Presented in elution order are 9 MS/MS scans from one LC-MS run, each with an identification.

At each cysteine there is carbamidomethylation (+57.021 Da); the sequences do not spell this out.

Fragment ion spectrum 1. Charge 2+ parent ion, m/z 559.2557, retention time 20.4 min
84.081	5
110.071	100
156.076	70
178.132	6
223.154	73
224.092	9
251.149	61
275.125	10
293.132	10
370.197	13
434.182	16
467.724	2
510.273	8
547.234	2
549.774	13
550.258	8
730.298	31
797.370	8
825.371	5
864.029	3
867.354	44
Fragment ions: 110.071 -> immonium H; 223.154 -> a2+; 156.076 -> y1+; 251.149 -> b2+; 867.354 -> y8+; 730.298 -> y7+; 434.182 -> y8++; 370.197 -> b3-H2O+; 275.125 -> y2-H2O+; 293.132 -> y2+; 825.371 -> b8+
Top hit: HIHGEGGHHH 90%
Modifications: none; Formula: C47H64N20O13; Protein: Peptidyl-prolyl cis-trans isomerase (slyD, Q88PS2)

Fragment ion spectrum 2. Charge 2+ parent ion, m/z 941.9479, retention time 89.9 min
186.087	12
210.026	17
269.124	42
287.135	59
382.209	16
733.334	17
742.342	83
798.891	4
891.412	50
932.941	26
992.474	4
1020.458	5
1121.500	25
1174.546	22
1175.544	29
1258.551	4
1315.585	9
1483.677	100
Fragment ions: 1483.677 -> y14+; 742.342 -> y14++; 287.135 -> b3+; 891.412 -> y8+; 269.124 -> b3-H2O+; 932.941 -> precursor-H2O++; 1121.500 -> y10+; 733.334 -> y14-H2O++; 382.209 -> b4-H2O+; 186.087 -> b2+; 1315.585 -> y12+; 1020.458 -> y9+; 798.891 -> y15++; 992.474 -> b10+
Top hit: GQTLPAGHTEPSFGPCAR 90%
Modifications: only the fixed ones; Formula: C80H123N25O26S; Protein: fumarylacetoacetase (hmgB, Q88E48)

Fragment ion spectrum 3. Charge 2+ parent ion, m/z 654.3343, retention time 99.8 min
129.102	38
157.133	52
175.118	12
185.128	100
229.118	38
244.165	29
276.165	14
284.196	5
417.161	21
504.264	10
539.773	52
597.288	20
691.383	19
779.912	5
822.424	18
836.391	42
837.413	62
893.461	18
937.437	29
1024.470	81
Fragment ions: 185.128 -> b2+; 1024.470 -> y10+; 157.133 -> a2+; 836.391 -> y8+; 937.437 -> y9+; 175.118 -> y1+; 284.196 -> b3+
Top hit: ALVSTGGSMSIER 90%
Modifications: none; Formula: C53H94N16O20S; Protein: DUF945 domain-containing protein (PP_1230, Q88NH9)

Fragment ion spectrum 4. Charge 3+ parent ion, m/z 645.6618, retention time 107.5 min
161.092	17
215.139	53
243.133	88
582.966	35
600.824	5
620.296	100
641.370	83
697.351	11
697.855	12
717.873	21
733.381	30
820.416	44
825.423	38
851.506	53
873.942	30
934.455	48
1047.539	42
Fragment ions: 641.370 -> y5+; 851.506 -> y7+; 825.423 -> y14++; 582.966 -> y15+++; 873.942 -> y15++; 717.873 -> y12++; 161.092 -> a2+; 600.824 -> y10++
Top hit: TSPSQFSPDHPIPIQQR 90%
Modifications: none; Formula: C85H131N25O27; Protein: Transporter, NCS1 nucleoside transporter family (PP_4921, Q88DA6)

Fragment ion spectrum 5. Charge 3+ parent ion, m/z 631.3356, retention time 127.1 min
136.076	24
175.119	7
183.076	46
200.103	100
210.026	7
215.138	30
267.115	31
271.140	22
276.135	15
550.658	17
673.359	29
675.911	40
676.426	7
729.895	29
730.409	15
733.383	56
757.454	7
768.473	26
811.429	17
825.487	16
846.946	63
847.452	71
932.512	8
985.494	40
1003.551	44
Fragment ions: 200.103 -> b2+; 847.452 -> y16++ iso1; 846.946 -> y16++; 733.383 -> y7+; 183.076 -> b2-NH3+; 1003.551 -> y10+; 215.138 -> internal-TI; 673.359 -> y13++; 729.895 -> y14++; 136.076 -> immonium Y; 271.140 -> b3+; 811.429 -> y15++; 932.512 -> y9+; 175.119 -> y1+
Top hit: AQAYINEVAAKGETIASR 90%
Modifications: none; Formula: C81H134N24O28; Protein: Transketolase (tktA, Q88D62)

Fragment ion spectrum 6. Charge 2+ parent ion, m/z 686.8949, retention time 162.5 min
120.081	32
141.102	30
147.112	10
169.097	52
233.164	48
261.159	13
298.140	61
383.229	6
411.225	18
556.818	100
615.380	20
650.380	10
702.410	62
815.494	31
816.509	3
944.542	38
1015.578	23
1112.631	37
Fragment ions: 556.818 -> y12++; 702.410 -> y8+; 298.140 -> internal-PAE; 169.097 -> internal-PA; 233.164 -> a2+; 944.542 -> y10+; 1112.631 -> y12+; 120.081 -> immonium F; 815.494 -> y9+; 141.102 -> internal-PA-CO; 1015.578 -> y11+; 615.380 -> y7+; 411.225 -> internal-PAEI; 261.159 -> b2+; 147.112 -> y1+
Top hit: LFPAEISGGVAAIK 99%
Modifications: none; Formula: C64H105N15O18

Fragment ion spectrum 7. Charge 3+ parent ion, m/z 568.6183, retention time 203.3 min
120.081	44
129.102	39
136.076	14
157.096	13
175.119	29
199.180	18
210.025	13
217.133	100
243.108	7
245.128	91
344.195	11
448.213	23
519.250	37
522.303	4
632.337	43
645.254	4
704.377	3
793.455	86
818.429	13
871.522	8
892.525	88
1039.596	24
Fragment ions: 632.337 -> y6+; 519.250 -> y5+; 175.119 -> y1+; 448.213 -> y4+; 818.429 -> y8+; 243.108 -> b2+; 645.254 -> b6+
Top hit: NQAMEALQSVLAGSER 90%
Modifications: none; Formula: C69H118N22O26S; Protein: Cointegrate resolution protein T Tn4652 (tnpT-I, Q88IL7)

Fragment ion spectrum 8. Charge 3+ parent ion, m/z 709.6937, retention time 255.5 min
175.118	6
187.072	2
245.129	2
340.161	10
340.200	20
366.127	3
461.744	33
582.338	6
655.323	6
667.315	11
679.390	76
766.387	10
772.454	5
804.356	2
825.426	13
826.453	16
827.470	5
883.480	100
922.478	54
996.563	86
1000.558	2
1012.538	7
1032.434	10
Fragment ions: 883.480 -> y7+; 996.563 -> y8+; 679.390 -> y5+; 340.200 -> y5++; 826.453 -> y6+; 667.315 -> internal-PNQVNN; 340.161 -> internal-PNQ; 1032.434 -> b9+; 175.118 -> y1+; 582.338 -> y4+; 366.127 -> b3+; 245.129 -> internal-FP; 804.356 -> b7+
Top hit: SDYPNQVNNVLGFPFIFR 99%
Modifications: none; Formula: C100H143N25O27; Protein: NADP-dependent malic enzyme (maeB, Q88CU5)

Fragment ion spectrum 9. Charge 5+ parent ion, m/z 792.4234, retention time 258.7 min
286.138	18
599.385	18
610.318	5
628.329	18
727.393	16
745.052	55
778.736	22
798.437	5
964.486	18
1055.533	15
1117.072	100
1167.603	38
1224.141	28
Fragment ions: 1117.072 -> y19++; 745.052 -> y19+++; 1167.603 -> y20++; 1224.141 -> y21++; 778.736 -> y20+++; 286.138 -> b3+; 599.385 -> y5+; 628.329 -> b7+; 727.393 -> b8+; 1055.533 -> b12+; 798.437 -> b9+; 610.318 -> b7-H2O+
Top hit: VADVATAVAAADLVMILTPDEFQGALYKNEIEPNIKK 90%
Modifications: none; Formula: C178H289N43O56S; Protein: Ketol-acid reductoisomerase (NADP(+)) (ilvC, Q88DZ0)

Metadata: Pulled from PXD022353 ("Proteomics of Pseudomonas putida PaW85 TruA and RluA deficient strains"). The biological source of the sample is Pseudomonas putida KT2440. The sample: strain: PaW85 (KT2440 isogenic); material: whole cells; genotype: rluA deletion; medium: M9 glucose + casamino acids; time: mid-log phase. Cleaved with trypsin. Acquisition was done on LTQ Orbitrap XL.